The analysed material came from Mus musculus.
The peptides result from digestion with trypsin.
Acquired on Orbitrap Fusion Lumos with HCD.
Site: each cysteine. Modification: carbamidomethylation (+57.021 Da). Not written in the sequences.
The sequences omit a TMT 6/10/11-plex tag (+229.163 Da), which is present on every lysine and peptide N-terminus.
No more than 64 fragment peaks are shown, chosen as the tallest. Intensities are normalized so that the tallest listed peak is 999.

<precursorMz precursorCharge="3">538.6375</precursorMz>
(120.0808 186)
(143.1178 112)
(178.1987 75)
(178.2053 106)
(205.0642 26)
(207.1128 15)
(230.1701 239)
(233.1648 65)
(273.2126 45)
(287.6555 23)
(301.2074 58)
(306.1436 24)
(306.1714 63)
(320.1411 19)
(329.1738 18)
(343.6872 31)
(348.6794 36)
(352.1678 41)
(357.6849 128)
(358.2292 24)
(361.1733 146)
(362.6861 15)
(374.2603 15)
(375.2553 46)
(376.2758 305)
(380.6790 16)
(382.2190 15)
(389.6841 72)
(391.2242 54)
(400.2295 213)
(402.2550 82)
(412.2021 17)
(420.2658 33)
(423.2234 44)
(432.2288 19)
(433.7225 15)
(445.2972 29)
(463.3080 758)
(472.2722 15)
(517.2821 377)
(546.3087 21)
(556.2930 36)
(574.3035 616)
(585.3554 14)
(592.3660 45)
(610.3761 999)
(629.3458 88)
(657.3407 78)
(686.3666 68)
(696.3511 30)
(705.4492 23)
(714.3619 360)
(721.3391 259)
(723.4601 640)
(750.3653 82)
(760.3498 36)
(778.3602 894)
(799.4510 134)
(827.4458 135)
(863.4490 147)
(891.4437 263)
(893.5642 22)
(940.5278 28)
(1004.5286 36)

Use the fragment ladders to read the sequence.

Precursor neutral mass is 1612.891 Da (m/z 538.6375, charge state 3+).

Start at 19.018 (water plus a proton) and follow the y series from the C-terminus:
y1 376.2758: +357.2580 = K(+229.16)
y2 463.3080: +87.0322 = S
y3 610.3761: +147.0681 = F
y4 723.4601: +113.0840 = L/I
y6 893.5642: +170.1041 = perhaps A + V, or G + L/I (order unknown)
How far from the last y ion to MH+? 720.33 = a gap, not read here

b ions read from the N-terminal end; the starting point is a proton (1.007):
b1 301.2074: +300.2001 = A with the terminal +229.16
b2 402.2550: +101.0476 = T
b3 517.2821: +115.0271 = possibly D
b4 574.3035: +57.0214 = G
b5 721.3391: +147.0356 = M(+15.99)
b6 778.3602: +57.0211 = G
b7 891.4437: +113.0835 = L/I
b8 1004.5286: +113.0849 = L/I
The gap from the last b ion to the whole peptide (MH+, less water) is 591.36, which corresponds to a gap, not read here

Reading, N- to C-terminus: AT{115.0271}GM(+15.99)GLLFSK (unresolved stretches are given as masses). Read L as L or I.

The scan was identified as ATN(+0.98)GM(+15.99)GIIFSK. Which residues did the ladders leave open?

N(+0.98) accounts for the 115.0271 gap (calc. 115.027).
Whole peptide: calculated 1612.890 Da, measured 1612.891.

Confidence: 99%
Explained peaks:
ion	m/z
F immonium	120.08
int. GM(+15.99)	205.06
intact tag	230.17
a1	273.21
b1	301.21
a2	374.26
y1	376.28
b2	402.26
y2-H2O	445.30
y2	463.31
b3	517.28
a4	546.31
b4-H2O	556.29
b4	574.30
y3-H2O	592.37
y3	610.38
b5-CH4SO	657.34
y4-H2O	705.45
b6-CH4SO	714.36
b5	721.34
y4	723.46
a6	750.37
b6-H2O	760.35
b6	778.36
b7-CH4SO	827.45
a7	863.45
b7	891.44
y6	893.56
b8-CH4SO	940.53
b8	1004.53